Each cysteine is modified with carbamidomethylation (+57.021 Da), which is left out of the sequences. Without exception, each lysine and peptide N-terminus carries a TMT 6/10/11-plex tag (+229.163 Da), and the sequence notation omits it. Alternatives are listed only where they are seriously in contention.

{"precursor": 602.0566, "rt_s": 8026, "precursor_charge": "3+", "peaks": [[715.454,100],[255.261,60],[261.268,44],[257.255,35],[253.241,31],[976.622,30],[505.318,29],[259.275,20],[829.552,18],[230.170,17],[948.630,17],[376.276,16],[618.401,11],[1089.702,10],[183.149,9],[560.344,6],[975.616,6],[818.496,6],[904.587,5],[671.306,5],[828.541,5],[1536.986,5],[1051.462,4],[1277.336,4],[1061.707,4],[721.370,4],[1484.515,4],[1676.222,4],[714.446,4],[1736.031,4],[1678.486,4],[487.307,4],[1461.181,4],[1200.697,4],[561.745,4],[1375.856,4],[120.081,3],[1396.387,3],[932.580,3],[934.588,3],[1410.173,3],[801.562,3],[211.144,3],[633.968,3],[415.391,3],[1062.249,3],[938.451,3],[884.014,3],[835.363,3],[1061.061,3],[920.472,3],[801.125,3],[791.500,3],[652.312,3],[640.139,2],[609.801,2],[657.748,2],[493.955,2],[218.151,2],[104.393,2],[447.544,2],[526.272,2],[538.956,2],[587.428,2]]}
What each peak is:
y(1)	376.276
y(2)	505.318
y(3)	618.401
y(4)	715.454
y(5)	828.541
y(6)	975.616
b(1)	587.428
b(3)	829.552
b(4)	976.622
b(5)	1089.702
y(2)-H2O	487.307
y(8)-NH3	1200.697
a(3)	801.562
a(4)	948.630
a(5)	1061.707
F immonium	120.081
whole tag	230.170
Sequences that fit:
* KEIFIPIEK	almost certain, 99%
Elemental formula: C78[13C]12H149N14[15N]3O20; Calculated monoisotopic mass: 1803.1478 Da; Mass error: +0.1 ppm; Matched intensity: 45%; Bond coverage: 7 of 8; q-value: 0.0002; Measured neutral mass: 1803.148 Da

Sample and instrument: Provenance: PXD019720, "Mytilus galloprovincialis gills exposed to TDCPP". Sample source (organism): Mytilus galloprovincialis. Experimental condition: run type: fraction series; material: gills; mixed conditions: control, solvent control (acetone) and TDCPP 10 µg/L at 7 and 28 days; extract: high pH reversed-phase peptide fraction; fraction: fraction 7. Proteins were digested with trypsin. Spectra were acquired on LTQ Orbitrap Elite.